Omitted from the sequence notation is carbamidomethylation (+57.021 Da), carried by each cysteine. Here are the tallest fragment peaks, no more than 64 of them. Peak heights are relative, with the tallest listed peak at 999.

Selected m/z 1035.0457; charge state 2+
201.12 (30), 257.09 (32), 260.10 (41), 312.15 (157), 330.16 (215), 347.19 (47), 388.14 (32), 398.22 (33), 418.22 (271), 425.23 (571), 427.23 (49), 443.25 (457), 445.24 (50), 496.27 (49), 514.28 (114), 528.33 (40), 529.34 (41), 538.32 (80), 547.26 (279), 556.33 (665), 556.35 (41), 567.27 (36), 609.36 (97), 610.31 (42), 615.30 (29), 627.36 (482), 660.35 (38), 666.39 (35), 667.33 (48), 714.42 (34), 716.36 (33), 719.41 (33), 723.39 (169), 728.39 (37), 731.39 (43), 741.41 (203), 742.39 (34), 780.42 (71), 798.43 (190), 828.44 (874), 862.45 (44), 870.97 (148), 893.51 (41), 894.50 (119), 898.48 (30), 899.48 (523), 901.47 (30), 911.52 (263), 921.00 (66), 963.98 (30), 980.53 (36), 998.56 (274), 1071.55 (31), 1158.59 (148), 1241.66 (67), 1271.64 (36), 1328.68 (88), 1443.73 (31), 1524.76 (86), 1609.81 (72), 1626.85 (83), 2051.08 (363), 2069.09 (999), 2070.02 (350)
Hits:
* DLTIIANGLCVAPALEAAEK 0.99
Mods: only the fixed ones; Error: -5.1 ppm; Matched intensity: 78%; Bond coverage: 16 of 19
Peak labels: 201.12: a2, 260.10: internal CV, 312.15: b3-H2O, 330.16: b3, 347.19: y3, 418.22: y4, 425.23: b4-H2O, 443.25: b4, 528.33: a5, 538.32: b5-H2O, 547.26: y5, 556.33: b5, 609.36: b6-H2O, 627.36: b6, 660.35: y6, 731.39: y7, 741.41: b7, 780.42: b8-H2O, 798.43: b8, 828.44: y8, 893.51: b9-H2O, 894.50: b9-NH3, 899.48: y9, 911.52: b9, 921.00: y18++, 980.53: y10-H2O, 998.56: y10, 1071.55: b10, 1158.59: y11, 1241.66: b12, 1328.68: y13, 1609.81: y16-NH3, 1626.85: y16, 2069.09: prec

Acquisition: Proteolytic enzyme: trypsin.